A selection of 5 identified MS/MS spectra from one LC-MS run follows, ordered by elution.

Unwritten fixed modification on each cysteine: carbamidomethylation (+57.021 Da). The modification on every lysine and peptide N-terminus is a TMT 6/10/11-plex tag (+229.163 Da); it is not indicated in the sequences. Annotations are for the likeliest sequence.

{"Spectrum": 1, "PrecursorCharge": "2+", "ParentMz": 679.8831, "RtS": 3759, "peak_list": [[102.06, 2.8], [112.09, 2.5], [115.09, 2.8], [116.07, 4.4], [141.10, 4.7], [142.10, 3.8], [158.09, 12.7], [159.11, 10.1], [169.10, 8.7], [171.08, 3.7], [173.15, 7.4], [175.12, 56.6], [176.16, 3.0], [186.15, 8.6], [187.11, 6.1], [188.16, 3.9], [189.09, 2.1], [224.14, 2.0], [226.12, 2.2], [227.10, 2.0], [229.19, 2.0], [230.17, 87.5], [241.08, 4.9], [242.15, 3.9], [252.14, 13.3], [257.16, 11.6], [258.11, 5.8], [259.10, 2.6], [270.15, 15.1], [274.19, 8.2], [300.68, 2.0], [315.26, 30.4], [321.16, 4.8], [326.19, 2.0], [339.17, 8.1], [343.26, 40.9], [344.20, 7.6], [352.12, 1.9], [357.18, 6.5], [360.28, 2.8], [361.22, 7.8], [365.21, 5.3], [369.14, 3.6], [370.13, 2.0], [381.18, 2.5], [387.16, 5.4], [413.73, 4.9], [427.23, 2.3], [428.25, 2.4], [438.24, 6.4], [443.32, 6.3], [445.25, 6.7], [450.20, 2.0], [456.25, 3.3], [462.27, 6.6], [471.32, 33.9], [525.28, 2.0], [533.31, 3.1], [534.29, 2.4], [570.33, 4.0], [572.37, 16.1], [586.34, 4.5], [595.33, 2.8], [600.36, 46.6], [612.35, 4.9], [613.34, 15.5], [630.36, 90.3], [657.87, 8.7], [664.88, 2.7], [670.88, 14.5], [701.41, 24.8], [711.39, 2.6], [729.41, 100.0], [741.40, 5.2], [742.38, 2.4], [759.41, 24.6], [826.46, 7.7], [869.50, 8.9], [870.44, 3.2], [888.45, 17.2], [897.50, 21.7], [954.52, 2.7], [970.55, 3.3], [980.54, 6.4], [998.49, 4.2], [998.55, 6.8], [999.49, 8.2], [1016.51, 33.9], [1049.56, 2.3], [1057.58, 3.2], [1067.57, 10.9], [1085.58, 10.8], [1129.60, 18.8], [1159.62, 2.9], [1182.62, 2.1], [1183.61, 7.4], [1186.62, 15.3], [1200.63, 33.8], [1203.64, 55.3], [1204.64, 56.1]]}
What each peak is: Imm-E = 102.06, Imm-R-NH3 = 112.09, internal PA-CO = 141.10, y1-NH3 = 158.09, internal SV-CO = 159.11, internal PA = 169.10, internal TS-H2O = 171.08, y1 = 175.12, internal SV = 187.11, internal TS = 189.09, internal EP = 227.10, cleaved tag = 230.17, internal EE-H2O = 241.08, internal PAT-H2O = 252.14, y2-NH3 = 257.16, internal QE = 258.11, internal EE = 259.10, internal PAT = 270.15, y2 = 274.19, a1 = 315.26, b1 = 343.26, y3-NH3 = 344.20, internal PATS = 357.18, y3 = 361.22, internal QEE-H2O = 369.14, internal QEE = 387.16, a2 = 443.32, y4-NH3 = 445.25, internal PATSV = 456.25, y4 = 462.27, b2 = 471.32, y5 = 533.31, a3 = 572.37, b3 = 600.36, y6-H2O = 612.35, y6-NH3 = 613.34, y6 = 630.36, prec-H2O++ = 670.88, a4 = 701.41, b4-H2O = 711.39, b4 = 729.41, y7-H2O = 741.40, y7-NH3 = 742.38, y7 = 759.41, b5 = 826.46, a6 = 869.50, y8-H2O = 870.44, y8 = 888.45, b6 = 897.50, a7 = 970.55, b7-H2O = 980.54, y9-H2O = 998.49, b7 = 998.55, y9-NH3 = 999.49, y9 = 1016.51, a8 = 1057.58, b8-H2O = 1067.57, b8 = 1085.58
Leading candidate: LQEEPATSVR
Est. probability: 0.99
Intensity explained: 74%

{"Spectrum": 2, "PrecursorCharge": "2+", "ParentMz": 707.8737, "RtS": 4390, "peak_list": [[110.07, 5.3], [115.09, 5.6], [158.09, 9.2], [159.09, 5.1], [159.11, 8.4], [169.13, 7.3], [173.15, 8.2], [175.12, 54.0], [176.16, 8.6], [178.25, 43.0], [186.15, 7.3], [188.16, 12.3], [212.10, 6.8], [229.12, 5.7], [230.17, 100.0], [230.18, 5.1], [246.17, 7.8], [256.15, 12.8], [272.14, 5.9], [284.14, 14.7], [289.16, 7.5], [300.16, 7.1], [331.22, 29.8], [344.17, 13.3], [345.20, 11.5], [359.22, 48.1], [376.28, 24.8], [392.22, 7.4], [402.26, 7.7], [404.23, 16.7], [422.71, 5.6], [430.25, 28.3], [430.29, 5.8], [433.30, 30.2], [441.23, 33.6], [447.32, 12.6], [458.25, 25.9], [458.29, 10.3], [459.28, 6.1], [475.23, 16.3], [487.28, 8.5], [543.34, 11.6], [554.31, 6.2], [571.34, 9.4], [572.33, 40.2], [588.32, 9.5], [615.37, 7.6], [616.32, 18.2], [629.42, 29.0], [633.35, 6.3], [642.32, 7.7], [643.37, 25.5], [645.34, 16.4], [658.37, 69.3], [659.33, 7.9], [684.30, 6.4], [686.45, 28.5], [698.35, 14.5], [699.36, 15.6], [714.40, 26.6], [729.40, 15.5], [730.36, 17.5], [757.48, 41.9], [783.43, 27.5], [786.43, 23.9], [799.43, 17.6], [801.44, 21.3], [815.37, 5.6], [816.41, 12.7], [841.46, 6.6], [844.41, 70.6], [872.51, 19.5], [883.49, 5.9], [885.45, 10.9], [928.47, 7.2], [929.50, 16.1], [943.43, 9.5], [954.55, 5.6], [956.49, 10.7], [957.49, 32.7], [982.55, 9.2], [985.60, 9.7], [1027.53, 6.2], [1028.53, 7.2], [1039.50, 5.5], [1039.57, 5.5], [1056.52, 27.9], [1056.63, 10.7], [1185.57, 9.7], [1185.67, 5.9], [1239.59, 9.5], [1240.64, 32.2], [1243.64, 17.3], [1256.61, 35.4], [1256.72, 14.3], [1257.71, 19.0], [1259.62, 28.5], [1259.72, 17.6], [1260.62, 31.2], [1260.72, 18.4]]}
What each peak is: y1-NH3 = 158.09, Imm-W = 159.09, y1 = 175.12, cleaved tag = 230.17, a1 = 331.22, y2-NH3 = 344.17, b1 = 359.22, y3-NH3 = 441.23, y3 = 458.25, a2 = 459.28, b2 = 487.28, y4-NH3 = 554.31, y4 = 571.34, a3 = 588.32, b3 = 616.32, prec-NH3++ = 699.36, b4 = 730.36, y6 = 799.43, a5 = 816.41, b5 = 844.41, y7 = 928.47, a6 = 929.50, b6 = 957.49, y8-NH3 = 1039.50, y8 = 1056.52, b8 = 1240.64
Leading candidate: EQENNLPWR
Est. probability: 0.99
Intensity explained: 36%

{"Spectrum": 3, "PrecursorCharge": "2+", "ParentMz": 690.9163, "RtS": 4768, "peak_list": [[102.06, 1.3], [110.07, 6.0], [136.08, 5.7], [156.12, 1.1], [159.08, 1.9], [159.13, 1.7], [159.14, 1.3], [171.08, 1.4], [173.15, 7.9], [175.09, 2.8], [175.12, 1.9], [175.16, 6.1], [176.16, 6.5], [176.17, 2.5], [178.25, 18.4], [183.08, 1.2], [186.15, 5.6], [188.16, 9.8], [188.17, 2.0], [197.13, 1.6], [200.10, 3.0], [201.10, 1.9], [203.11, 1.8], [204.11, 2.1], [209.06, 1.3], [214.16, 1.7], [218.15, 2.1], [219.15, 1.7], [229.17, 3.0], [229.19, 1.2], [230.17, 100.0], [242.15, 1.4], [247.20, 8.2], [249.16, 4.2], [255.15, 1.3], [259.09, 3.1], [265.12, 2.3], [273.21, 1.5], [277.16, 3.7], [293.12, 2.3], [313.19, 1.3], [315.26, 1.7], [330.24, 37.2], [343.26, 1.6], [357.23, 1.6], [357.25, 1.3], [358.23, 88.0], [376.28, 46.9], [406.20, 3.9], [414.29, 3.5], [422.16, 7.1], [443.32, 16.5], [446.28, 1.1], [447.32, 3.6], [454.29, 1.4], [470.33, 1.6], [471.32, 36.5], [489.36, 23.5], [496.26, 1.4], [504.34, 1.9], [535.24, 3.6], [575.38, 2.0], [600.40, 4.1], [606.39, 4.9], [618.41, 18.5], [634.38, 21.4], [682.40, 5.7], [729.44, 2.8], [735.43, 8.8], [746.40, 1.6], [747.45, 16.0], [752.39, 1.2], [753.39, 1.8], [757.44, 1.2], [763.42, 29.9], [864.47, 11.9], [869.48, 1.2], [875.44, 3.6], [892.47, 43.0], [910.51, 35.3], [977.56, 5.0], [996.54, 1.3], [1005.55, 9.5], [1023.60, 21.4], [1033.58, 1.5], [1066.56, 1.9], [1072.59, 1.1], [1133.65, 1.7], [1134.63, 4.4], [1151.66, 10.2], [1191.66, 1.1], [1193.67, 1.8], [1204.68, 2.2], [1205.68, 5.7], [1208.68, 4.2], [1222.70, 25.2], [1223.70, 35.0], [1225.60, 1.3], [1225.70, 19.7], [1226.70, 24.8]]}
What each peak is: Imm-E = 102.06, Imm-Y = 136.08, cleaved tag = 230.17, internal IY-CO = 249.16, internal EE = 259.09, internal YE-CO = 265.12, internal IY = 277.16, internal YE = 293.12, a1 = 330.24, b1 = 358.23, y1 = 376.28, internal IYE = 406.20, internal YEE = 422.16, a2 = 443.32, b2-NH3 = 454.29, b2 = 471.32, y2 = 489.36, internal IYEE = 535.24, y3-H2O = 600.40, a3 = 606.39, y3 = 618.41, b3 = 634.38, prec-NH3++ = 682.40, y4-H2O = 729.44, a4 = 735.43, b4-NH3 = 746.40, y4 = 747.45, b4 = 763.42, a5 = 864.47, b5-NH3 = 875.44, b5 = 892.47, y5 = 910.51, a6 = 977.56, b6 = 1005.55, y6 = 1023.60
Leading candidate: QIYEEIK
Est. probability: 0.99
Intensity explained: 69%

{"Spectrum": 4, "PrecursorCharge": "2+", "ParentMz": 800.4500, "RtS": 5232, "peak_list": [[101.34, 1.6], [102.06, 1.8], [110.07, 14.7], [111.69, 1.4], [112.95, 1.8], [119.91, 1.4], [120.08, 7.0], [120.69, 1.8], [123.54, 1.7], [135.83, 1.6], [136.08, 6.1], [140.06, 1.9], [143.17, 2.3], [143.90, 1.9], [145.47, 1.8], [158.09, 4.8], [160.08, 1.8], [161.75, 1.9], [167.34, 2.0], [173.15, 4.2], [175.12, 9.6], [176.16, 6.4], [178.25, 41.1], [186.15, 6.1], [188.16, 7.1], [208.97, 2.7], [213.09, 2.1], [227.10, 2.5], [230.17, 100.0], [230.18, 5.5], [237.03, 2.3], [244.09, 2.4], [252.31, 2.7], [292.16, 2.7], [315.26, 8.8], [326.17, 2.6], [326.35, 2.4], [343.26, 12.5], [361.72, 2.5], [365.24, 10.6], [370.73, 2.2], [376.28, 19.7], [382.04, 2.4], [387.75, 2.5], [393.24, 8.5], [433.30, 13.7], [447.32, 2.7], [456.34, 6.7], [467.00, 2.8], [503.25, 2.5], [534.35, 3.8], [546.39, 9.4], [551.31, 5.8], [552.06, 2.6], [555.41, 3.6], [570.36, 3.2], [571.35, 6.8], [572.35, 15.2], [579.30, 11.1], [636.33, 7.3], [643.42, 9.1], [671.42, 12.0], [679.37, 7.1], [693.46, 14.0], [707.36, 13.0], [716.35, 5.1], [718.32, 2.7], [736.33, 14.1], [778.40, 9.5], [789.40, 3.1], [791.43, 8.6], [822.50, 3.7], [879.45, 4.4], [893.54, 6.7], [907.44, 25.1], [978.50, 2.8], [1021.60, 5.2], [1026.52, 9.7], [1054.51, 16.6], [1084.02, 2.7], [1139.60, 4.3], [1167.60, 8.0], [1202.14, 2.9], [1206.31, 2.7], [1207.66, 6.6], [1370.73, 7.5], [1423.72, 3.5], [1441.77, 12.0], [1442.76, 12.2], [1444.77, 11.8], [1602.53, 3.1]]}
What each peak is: Imm-E = 102.06, Imm-F = 120.08, Imm-Y = 136.08, cleaved tag = 230.17, internal GEG = 244.09, a1 = 365.24, y1 = 376.28, b1 = 393.24, y2 = 433.30, y3 = 546.39, a3 = 551.31, b3 = 579.30, b4 = 636.33, a5 = 679.37, y4 = 693.46, b5 = 707.36, b6 = 778.40, y5 = 822.50, a7 = 879.45, y6 = 893.54, b7 = 907.44, y8 = 1021.60, a8 = 1026.52, b8 = 1054.51, a9 = 1139.60, b9 = 1167.60, y10 = 1207.66
Leading candidate: YGEGAAEFIGK
Est. probability: 0.99
Intensity explained: 50%

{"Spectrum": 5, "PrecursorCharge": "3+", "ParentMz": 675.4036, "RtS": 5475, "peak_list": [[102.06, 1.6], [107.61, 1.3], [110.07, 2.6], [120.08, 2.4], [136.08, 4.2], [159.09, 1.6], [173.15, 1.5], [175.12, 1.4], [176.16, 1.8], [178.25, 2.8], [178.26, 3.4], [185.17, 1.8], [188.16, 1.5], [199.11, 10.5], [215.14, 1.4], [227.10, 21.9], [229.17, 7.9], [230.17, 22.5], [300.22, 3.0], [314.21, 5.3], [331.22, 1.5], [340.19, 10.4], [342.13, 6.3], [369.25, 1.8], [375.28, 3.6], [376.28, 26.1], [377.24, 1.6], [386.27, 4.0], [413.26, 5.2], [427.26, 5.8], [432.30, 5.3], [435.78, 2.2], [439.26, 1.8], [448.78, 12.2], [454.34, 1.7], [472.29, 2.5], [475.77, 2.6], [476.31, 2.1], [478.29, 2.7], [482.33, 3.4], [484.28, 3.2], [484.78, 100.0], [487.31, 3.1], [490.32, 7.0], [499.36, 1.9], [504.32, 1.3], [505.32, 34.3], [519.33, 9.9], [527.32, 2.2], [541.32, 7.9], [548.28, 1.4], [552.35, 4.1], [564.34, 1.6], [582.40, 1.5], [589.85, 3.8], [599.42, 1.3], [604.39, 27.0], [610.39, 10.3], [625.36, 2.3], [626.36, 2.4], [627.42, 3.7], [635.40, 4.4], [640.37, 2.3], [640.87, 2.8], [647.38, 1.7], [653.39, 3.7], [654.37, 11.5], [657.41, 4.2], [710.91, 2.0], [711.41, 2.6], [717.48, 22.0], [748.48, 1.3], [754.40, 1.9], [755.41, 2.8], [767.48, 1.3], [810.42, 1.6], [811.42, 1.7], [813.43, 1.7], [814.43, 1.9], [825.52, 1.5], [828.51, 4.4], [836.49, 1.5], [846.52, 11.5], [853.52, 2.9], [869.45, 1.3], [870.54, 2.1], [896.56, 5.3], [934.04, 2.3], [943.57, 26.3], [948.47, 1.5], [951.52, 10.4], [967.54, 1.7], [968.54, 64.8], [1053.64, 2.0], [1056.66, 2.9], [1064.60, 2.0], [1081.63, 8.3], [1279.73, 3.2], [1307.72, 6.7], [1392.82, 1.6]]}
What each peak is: Imm-E = 102.06, internal PE-CO = 199.11, internal PE = 227.10, cleaved tag = 230.17, b3++ = 314.21, internal IPE = 340.19, internal PED = 342.13, y1 = 376.28, b1 = 386.27, b5++ = 427.26, internal PELV = 439.26, y6++ = 472.29, b6-H2O++ = 475.77, b2-NH3 = 482.33, b6++ = 484.78, y2-H2O = 487.31, b2 = 499.36, y2 = 505.32, b7++ = 541.32, b8++ = 589.85, a3 = 599.42, y3 = 604.39, b3-NH3 = 610.39, b3 = 627.42, b9++ = 654.37, b10++ = 710.91, b10++ M+1 = 711.41, y4 = 717.48, a5 = 825.52, y5-H2O = 828.51, b5-NH3 = 836.49, y5 = 846.52, b5 = 853.52, y6 = 943.57, b6-NH3 = 951.52, b6 = 968.54, a7 = 1053.64, y7 = 1056.66, b7-NH3 = 1064.60, b7 = 1081.63, a9 = 1279.73, b9 = 1307.72
Leading candidate: RIQPEDIPELVEK
Est. probability: 0.99
Intensity explained: 75%

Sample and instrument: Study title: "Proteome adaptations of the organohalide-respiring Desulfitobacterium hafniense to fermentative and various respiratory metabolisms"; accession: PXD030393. The sample material stems from Desulfitobacterium hafniense DCB-2. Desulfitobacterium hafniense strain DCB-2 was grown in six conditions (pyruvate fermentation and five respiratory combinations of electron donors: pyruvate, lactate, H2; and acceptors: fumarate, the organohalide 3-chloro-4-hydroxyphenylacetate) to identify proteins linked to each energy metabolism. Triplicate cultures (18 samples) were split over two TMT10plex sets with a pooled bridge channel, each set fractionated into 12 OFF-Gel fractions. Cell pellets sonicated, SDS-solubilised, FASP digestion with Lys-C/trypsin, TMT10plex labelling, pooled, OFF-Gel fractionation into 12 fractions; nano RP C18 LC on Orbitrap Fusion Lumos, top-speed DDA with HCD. Sample conditions: strain: DCB-2; material: cells; extract: OFF-Gel peptide fraction; fraction: 02. Proteolytic enzyme: trypsin. Run on Orbitrap Fusion Lumos, fragmented with HCD.